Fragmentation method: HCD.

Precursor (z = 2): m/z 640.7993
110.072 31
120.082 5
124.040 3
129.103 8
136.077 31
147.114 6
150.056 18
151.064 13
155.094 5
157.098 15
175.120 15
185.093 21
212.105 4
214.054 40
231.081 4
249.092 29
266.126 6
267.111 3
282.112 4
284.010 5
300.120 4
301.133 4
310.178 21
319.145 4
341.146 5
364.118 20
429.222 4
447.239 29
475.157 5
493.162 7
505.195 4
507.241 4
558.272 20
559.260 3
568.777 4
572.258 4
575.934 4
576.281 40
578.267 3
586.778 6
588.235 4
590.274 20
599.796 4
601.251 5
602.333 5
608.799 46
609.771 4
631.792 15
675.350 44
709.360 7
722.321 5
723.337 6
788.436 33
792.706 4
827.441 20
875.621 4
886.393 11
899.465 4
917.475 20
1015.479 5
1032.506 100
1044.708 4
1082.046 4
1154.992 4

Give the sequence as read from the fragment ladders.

A neutral mass of 1279.584 Da follows from the precursor at m/z 640.7993 with charge 2+.

Stepping through the y ions from the C-terminus, beginning from water plus a proton (19.018):
y1 147.114: +128.096 = K
y2 310.178: +163.064 = Y
y3 447.239: +137.061 = H
y4 576.281: +129.042 = E
y5 675.350: +99.069 = V
y6 788.436: +113.086 = L/I
y7 917.475: +129.039 = E
y8 1032.506: +115.031 = D
From the last y ion up to MH+: 248.09 = maybe M(+15.99) + T; order not shown

In the b series, reading runs from the N-terminus and begins at a proton (1.007):
b2 249.092: +248.085 = maybe M(+15.99) + T; order not shown
b3 364.118: +115.026 = D
b4 493.162: +129.044 = E

Result: [248.085]DELVEHYK, incomplete where a mass is shown. Leu and Ile weigh the same, so both are written L.

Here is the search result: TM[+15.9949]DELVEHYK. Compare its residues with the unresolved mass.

- TM[+15.9949]: calculated 248.083, observed 248.085
The peptide's calculated mass is 1279.575 Da.

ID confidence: 0.99
Fragment annotation:
1032.506  y_8
608.799  precursor-64^2+
675.350  y_5
576.281  y_4
788.436  y_6
110.072  imm(H)
136.077  imm(Y)
447.239  y_3
249.092  b_2
310.178  y_2
185.093  b_2-64
590.274  y_9^2+
364.118  b_3
917.475  y_7
558.272  y_4-18
631.792  precursor-18^2+
129.103  y_1-18
493.162  b_4
147.114  y_1
475.157  b_4-18
1015.479  y_8-17
300.120  b_3-64
899.465  y_7-18
301.133  int HY
231.081  b_2-18
588.235  b_5-18
267.111  int EH